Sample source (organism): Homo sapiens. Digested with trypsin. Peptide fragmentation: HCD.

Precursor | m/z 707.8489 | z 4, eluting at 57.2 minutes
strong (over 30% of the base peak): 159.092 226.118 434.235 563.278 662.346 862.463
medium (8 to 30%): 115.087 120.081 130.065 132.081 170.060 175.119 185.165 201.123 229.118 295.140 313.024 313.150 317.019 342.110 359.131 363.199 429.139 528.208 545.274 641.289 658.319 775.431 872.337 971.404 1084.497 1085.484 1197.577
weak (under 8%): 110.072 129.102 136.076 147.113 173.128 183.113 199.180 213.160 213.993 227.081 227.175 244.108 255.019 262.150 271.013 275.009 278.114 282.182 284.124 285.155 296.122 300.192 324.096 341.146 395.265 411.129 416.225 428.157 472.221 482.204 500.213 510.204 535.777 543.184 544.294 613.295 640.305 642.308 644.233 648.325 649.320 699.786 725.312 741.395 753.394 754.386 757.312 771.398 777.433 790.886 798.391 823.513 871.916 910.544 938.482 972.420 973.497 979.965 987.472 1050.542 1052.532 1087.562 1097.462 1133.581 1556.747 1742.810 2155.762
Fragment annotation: 175.119 (y1 +R) | 262.150 (y2 +S) | 363.199 (y3 +T) | 434.235 (y4 +A) | 563.278 (y5 +E) | 662.346 (y6 +V) | 775.431 (y7 +I) | 862.463 (y8 +S) | 1087.562 (y10 +PQ) | 544.294 (y10^2) | 979.965 (y17^2) | 244.108 (b2 +WG) | 359.131 (b3 +D) | 658.319 (b6 +SVL) | 771.398 (b7 +L) | 416.225 (y4-H2O) | 545.274 (y5-H2O) | 973.497 (y9-NH3) | 535.777 (y10-NH3^2) | 1133.581 (y20-H2O^2) | 428.157 (b4-H2O) | 640.305 (b6-H2O) | 753.394 (b7-H2O) | 173.128 (internal SI-CO) | 183.113 (internal SI-H2O) | 185.165 (internal VL-CO) | 199.180 (internal LL-CO) | 201.123 (internal SI) | 213.160 (internal VL) | 226.118 (internal PQ) | 227.175 (internal LL) | 229.118 (internal DL) | 282.182 (internal SVL-H2O) | 295.140 (internal PQS-H2O) | 300.192 (internal SVL) | 313.150 (internal PQS) | 543.184 (internal HEEM[Oxidation]) | 110.072 (immonium H) | 159.092 (immonium W)
Top hit: WGDSVLLVDLTHEEM[Oxidation]PQSIVEATSR - 0.99
Modifications: oxidation on M15; Elemental formula: C122H194N32O43S; Calculated mass: 2827.3698 Da; Protein: Large ribosomal subunit protein uL4m (MRPL4, Q9BYD3); Position in protein: 212-236; Protein's organism: Homo sapiens; Observed mass: 2827.366 Da; Stretches of unproven order: W1-G2, S4-L6, D9-M15, P16-Q17